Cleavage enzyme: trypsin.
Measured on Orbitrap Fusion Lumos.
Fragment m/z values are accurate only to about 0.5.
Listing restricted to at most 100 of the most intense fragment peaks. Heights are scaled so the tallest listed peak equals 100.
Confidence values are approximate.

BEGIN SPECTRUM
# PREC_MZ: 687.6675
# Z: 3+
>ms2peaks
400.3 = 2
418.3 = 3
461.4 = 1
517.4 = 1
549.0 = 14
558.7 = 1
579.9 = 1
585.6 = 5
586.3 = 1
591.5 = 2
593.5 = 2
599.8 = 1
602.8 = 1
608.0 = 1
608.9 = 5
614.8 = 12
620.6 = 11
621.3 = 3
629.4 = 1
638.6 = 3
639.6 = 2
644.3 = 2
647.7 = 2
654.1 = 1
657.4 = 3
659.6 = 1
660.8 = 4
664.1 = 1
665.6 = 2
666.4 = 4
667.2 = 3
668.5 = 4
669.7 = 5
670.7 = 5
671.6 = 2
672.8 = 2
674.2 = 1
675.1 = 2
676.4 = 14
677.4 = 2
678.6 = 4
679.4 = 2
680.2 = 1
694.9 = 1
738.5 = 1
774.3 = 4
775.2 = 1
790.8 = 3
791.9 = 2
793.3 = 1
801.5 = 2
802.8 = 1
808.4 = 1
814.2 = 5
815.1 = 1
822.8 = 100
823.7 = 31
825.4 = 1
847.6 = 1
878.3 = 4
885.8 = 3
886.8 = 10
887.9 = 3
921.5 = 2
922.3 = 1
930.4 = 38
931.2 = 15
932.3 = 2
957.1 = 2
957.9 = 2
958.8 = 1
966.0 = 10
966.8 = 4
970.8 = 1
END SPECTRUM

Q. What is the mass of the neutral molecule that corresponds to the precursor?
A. Neutral mass: 2059.981 Da; formula: (m/z − 1.00728) × 3.

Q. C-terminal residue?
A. K (lysine).

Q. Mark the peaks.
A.
* 822.8 = y15^2+
* 549.0 = y15^3+
* 886.8 = y16^2+ +Q
* 930.4 = y17^2+ +S
* 620.6 = y17^3+
* 966.0 = y18^2+ +A
* 418.3 = b4
* 657.4 = y6-NH3
* 614.8 = y17-H2O^3+ or y17-NH3^3+

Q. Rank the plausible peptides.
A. MASQPAM(ox)NSNKPNNVSLNK
Conf.: 99%